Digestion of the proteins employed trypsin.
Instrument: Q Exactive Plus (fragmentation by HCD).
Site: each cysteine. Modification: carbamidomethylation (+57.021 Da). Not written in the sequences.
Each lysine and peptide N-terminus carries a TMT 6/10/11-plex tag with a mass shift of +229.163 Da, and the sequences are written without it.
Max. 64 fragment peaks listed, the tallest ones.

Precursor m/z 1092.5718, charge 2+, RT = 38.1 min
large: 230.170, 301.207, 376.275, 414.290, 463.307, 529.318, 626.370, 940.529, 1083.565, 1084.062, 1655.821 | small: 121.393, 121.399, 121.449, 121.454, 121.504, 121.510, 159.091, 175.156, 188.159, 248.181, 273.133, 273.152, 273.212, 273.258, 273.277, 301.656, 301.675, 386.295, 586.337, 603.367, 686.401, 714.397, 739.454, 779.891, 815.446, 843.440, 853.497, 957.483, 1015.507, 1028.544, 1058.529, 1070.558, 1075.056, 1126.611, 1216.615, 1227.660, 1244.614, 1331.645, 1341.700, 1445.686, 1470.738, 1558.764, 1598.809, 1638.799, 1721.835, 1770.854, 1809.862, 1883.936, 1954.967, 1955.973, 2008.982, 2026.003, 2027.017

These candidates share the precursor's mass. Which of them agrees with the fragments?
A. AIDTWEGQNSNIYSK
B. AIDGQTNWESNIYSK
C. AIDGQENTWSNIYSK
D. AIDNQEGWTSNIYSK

AIDGQENTWSNIYSK, listed as C.

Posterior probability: 0.99
Peaks accounted for:
y1 376.275
y2 463.307
y3 626.370
y4 739.454
y5 853.497
y6 940.529
y7 1126.611
y8 1227.660
y9 1341.700
y10 1470.738
y11 1598.809
y12 1655.821
y13 1770.854
y14 1883.936
b1 301.207
b2 414.290
b3 529.318
b4 586.337
b5 714.397
b6 843.440
b7 957.483
b8 1058.529
b9 1244.614
b10 1331.645
b11 1445.686
b12 1558.764
b13 1721.835
y12-NH3 1638.799
a1 273.212
a2 386.295
a5 686.401
a6 815.446
a9 1216.615
parent-H2O++ 1083.565
parent-NH3++ 1084.062
immonium W 159.091
cleaved tag 230.170